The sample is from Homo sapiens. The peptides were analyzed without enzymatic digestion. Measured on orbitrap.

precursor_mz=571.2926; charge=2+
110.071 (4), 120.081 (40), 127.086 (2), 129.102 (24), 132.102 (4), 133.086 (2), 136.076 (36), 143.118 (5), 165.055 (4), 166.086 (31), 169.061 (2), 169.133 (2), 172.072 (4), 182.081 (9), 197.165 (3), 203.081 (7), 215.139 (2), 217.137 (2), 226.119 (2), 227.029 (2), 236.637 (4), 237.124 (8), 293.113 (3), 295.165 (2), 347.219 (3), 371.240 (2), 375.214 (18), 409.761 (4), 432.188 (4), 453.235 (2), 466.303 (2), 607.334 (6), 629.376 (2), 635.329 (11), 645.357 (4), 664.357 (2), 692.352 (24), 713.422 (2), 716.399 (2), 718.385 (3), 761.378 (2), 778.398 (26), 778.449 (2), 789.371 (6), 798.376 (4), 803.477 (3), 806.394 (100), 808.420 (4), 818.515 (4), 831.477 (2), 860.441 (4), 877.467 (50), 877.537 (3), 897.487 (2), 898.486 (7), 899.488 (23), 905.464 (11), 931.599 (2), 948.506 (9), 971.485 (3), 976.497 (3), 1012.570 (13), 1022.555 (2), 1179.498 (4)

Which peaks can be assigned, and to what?
y1 (166.086), y2 (237.124), b3 (375.214), b5 (635.329), b6 (692.352), b7 (806.394), b8 (905.464), b8²⁺ (453.235), b9 (976.497), b7-NH3 (789.371), a3 (347.219), a5 (607.334), a6 (664.357), a7 (778.398), a8 (877.467), a9 (948.506), int(GN) (172.072), int(PYGN) (432.188), F immonium (120.081), Y immonium (136.076)

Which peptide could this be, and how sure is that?
RAFPYGNVAF
Conf.: high, 99%

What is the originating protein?
Pre-mRNA 3'-end-processing factor FIP1 (FIP1L1, Q6UN15), residues 422 to 431.